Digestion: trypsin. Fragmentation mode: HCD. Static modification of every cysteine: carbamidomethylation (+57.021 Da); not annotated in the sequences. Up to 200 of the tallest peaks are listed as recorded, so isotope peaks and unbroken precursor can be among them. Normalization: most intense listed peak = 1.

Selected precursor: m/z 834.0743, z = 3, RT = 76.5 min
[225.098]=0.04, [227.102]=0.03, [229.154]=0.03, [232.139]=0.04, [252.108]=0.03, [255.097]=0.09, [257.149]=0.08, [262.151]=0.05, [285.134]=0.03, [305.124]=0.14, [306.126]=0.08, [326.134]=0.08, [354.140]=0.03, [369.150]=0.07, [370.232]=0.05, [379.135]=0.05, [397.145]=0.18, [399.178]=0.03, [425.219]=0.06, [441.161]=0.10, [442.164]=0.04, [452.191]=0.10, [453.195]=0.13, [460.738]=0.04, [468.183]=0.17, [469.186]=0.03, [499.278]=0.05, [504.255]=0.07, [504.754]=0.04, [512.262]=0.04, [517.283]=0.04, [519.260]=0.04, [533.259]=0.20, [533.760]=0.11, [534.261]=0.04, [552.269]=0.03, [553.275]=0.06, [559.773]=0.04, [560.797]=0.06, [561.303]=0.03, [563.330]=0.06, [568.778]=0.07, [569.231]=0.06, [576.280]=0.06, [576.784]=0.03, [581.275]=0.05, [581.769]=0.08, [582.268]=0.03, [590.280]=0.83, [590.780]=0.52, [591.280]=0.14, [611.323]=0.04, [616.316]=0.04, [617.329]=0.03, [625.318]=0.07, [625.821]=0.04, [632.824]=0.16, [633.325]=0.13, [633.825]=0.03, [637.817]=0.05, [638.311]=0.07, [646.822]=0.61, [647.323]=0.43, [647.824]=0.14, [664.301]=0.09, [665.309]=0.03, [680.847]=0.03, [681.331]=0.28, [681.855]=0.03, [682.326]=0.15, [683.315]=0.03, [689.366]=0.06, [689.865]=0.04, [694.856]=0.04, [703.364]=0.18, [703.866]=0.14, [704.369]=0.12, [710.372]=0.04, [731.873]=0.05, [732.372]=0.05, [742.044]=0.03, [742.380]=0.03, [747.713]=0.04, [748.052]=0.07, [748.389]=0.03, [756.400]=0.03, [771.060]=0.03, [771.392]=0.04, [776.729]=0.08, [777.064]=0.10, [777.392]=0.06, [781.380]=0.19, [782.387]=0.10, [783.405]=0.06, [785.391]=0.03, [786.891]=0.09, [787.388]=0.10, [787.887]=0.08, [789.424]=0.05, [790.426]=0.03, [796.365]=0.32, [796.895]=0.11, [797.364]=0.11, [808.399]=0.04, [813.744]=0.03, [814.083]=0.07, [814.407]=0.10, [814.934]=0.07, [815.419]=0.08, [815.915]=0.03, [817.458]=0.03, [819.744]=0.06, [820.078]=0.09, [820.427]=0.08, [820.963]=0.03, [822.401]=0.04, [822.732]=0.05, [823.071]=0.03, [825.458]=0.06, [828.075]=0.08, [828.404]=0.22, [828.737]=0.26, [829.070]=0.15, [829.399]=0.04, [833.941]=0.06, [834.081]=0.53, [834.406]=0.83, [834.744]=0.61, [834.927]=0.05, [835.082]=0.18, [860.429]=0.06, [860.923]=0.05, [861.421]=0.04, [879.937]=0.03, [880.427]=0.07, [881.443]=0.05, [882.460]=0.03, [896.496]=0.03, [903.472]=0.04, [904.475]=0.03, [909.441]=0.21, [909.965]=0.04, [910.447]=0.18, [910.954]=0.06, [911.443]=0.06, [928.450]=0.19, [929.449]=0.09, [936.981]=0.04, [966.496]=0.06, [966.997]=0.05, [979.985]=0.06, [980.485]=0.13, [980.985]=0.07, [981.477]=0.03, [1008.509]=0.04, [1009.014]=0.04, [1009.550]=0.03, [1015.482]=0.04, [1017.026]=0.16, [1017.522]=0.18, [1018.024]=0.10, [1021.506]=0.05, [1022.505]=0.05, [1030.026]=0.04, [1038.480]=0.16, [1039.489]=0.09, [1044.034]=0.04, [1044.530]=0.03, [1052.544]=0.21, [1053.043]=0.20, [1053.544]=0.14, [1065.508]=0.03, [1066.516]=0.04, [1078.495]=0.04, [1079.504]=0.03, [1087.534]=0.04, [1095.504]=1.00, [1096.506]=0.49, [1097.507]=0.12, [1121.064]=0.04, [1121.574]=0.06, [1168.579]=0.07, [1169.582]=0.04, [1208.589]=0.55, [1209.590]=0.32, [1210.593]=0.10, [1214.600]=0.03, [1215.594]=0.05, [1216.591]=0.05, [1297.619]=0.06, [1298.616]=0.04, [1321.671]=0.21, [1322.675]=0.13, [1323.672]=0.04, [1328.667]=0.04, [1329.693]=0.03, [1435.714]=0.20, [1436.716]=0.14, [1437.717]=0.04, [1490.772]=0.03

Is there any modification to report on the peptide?
Yes. Modification list: carbamylation on the N-terminus.

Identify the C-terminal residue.
Arginine (R).

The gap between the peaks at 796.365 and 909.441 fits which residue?
A difference of 113.076 is observed; it matches leucine or isoleucine (L/I), residue mass 113.084.

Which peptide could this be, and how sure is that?
1. [Carbamyl]-ESHATLVFHNLLGEIDQQYSR - 99%

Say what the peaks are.
1095.504,y9
590.280,b10²⁺
646.822,b11²⁺
1208.589,y10
834.081,parent³⁺
590.780,b10²⁺ 13C
1096.506,y9 13C
647.323,b11²⁺ 13C
796.365,y6
1209.590,y10 13C
681.331,y5
828.737,parent-NH3³⁺ 13C
828.404,parent-NH3³⁺
1052.544,y18²⁺
1321.671,y11
909.441,y7
1435.714,y12
533.259,b9²⁺
1053.043,y18²⁺ 13C
781.380,b7
928.450,b8
397.145,b3
910.447,y7 13C
703.364,b12²⁺
1017.522,y17²⁺ 13C
468.183,b4
1038.480,y8
1017.026,y17²⁺
829.070,parent-NH3³⁺ 13C2
591.280,b10²⁺ 13C2
703.866,b12²⁺ 13C
1436.716,y12 13C
647.824,b11²⁺ 13C2
1053.544,y18²⁺ 13C2
1322.675,y11 13C
704.369,b12²⁺ 13C2
1097.507,y9 13C2
533.760,b9²⁺ 13C
797.364,y6 13C
782.387,b7 13C
777.064,y20³⁺ 13C
787.388,b14-H2O²⁺
1210.593,y10 13C2
1018.024,y17²⁺ 13C2
664.301,b6-H2O
1039.489,y8 13C
929.449,b8 13C
786.891,y13²⁺
776.729,y20³⁺
581.769,b10-NH3²⁺
828.075,parent-H2O³⁺
787.887,b14-H2O²⁺ 13C
748.052,y19³⁺ 13C
638.311,b11-NH3²⁺
369.150,a3
911.443,y7 13C2
569.231,b5
777.392,y20³⁺ 13C2
553.275,y4
966.496,y16²⁺
860.429,y14²⁺
1121.574,y19²⁺ 13C
379.135,b3-H2O
731.873,b13²⁺
732.372,b13²⁺ 13C
581.275,b10-H2O²⁺
262.151,y2
966.997,y16²⁺ 13C
637.817,b11-H2O²⁺
534.261,b9²⁺ 13C2
747.713,y19³⁺
909.965,y15²⁺
1323.672,y11 13C2
1121.064,y19²⁺
694.856,b12-NH3²⁺
512.262,int(FHNL)
1009.014,y17-NH3²⁺ 13C
225.098,int(SH)
1008.509,y17-NH3²⁺
1437.717,y12 13C2
1044.034,y18-NH3²⁺
1066.516,b9 13C
829.399,parent-NH3³⁺ 13C3
1044.530,y18-NH3²⁺ 13C
285.134,int(FH)
748.389,y19³⁺ 13C2
252.108,int(HN)
582.268,b10-NH3²⁺ 13C
665.309,b6-H2O 13C
399.178,int(FHN)
1065.508,b9
469.186,b4 13C